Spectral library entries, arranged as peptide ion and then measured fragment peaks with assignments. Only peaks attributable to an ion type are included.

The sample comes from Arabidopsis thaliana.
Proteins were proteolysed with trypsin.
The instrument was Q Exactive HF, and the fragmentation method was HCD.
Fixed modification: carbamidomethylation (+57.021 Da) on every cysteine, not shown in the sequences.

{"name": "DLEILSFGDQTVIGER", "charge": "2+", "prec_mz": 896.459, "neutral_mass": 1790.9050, "mass_to_charge": [120.081, 175.119, 201.124, 215.139, 229.118, 243.133, 358.161, 361.183, 443.250, 471.243, 474.266, 573.343, 584.332, 674.376, 802.441, 974.491, 1121.553, 1208.586, 1321.678, 1434.766], "i": [7, 7, 36, 4, 44, 13, 100, 24, 5, 46, 21, 4, 8, 7, 14, 52, 34, 81, 47, 4], "assignment": ["F immonium", "y1", "a2", "internal LE-CO", "b2", "internal LE", "b3", "y3", "a4", "b4", "y4", "y5", "b5", "y6", "y7", "y9", "y10", "y11", "y12", "y13"]}
Reliability: almost certain

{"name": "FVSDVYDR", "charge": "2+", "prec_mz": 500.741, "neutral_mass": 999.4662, "mass_to_charge": [120.081, 136.076, 175.119, 219.149, 247.143, 302.136, 453.207, 552.276, 754.335, 853.406], "i": [100, 8, 18, 85, 18, 4, 5, 19, 93, 7], "assignment": ["F immonium", "Y immonium", "y1", "a2", "b2", "internal VSD", "y3", "y4", "y6", "y7"]}
Reliability: almost certain